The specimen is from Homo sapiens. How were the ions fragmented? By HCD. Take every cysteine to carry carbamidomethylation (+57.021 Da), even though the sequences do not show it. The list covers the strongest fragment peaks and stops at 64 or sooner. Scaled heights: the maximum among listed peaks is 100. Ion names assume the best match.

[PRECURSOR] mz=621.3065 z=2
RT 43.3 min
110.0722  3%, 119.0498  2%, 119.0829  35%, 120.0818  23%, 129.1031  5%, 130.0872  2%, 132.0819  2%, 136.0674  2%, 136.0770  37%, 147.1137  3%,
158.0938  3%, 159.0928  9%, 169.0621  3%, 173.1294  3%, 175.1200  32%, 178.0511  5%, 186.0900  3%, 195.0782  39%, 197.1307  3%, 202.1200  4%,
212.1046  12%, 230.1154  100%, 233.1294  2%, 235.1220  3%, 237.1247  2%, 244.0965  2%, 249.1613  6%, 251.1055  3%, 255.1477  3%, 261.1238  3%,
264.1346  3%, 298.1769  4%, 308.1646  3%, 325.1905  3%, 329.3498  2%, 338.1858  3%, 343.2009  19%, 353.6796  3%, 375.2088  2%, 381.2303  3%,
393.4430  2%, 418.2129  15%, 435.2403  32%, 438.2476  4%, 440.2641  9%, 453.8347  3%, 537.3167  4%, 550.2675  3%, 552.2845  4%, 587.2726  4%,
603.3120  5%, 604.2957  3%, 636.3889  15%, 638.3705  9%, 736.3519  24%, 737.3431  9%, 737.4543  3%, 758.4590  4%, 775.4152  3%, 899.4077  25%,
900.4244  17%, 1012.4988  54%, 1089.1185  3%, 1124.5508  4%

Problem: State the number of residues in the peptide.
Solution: Its length is 9 residues.

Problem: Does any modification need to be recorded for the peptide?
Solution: Nope.

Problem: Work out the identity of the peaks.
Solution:
175.1200 y1
338.1858 y2
435.2403 y3
736.3519 y5
899.4077 y6
1012.4988 y7
230.1154 b2
343.2009 b3
158.0938 y1-NH3
418.2129 y3-NH3
603.3120 y4-H2O
604.2957 y4-NH3
212.1046 b2-H2O
325.1905 b3-H2O
202.1200 a2
233.1294 PY-CO internal
261.1238 PY internal
136.0770 imm Y
159.0928 imm W

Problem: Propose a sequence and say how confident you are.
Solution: TQLYDWPYR, probability 0.99

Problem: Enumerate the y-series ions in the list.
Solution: y1, y2, y3, y5, y6 and y7.